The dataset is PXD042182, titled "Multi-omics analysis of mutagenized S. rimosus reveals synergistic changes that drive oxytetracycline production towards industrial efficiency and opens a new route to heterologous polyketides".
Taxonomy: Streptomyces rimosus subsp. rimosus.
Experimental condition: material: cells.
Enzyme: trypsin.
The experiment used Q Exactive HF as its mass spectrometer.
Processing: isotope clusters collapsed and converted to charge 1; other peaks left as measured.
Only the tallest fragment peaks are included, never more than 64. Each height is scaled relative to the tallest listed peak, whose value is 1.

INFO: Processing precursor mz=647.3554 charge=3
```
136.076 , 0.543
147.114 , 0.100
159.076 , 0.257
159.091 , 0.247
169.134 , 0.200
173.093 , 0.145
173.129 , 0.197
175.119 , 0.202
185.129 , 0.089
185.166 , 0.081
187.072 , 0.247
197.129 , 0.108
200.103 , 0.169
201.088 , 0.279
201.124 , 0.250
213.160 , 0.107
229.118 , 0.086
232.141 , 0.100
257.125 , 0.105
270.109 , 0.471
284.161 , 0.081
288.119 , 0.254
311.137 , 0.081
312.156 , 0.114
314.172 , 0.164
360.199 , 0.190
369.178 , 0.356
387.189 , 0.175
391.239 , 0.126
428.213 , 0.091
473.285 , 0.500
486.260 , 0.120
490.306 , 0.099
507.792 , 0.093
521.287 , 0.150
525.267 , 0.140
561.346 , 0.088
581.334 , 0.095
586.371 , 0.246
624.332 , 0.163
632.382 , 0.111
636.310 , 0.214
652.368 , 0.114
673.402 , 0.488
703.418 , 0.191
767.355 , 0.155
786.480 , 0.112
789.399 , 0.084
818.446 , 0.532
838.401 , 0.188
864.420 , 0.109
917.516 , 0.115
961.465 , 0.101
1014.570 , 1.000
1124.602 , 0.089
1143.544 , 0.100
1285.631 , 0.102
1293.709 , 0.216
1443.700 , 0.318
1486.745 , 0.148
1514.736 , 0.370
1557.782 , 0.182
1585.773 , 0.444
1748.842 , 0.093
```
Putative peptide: DATVVLAQQPVDAAAVMLK (confidence 99%)
Mods: none
Precursor mass error: -0.2 ppm
Explained intensity: 41%
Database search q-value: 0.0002
Protein: tetrahydrofolate synthase (fgs, A0ABY3Z699)
Position in protein: 272-290
Residues whose order the peaks leave open: D1-A2, L6-Q9, M17-L18
Peak assignments:
y1 147.114
a2 159.076
b2 187.072
b3-H2O 270.109
b3 288.119
internal PVD 312.156
b4-H2O 369.178
b4 387.189
y3 391.239
y4-NH3 473.285
b5 486.260
y4 490.306
y10++ 507.792
internal PVDAAA 525.267
y5 561.346
b6-H2O 581.334
y6 632.382
b7-H2O 652.368
y7 703.418
y8 818.446
y9 917.516
y10 1014.570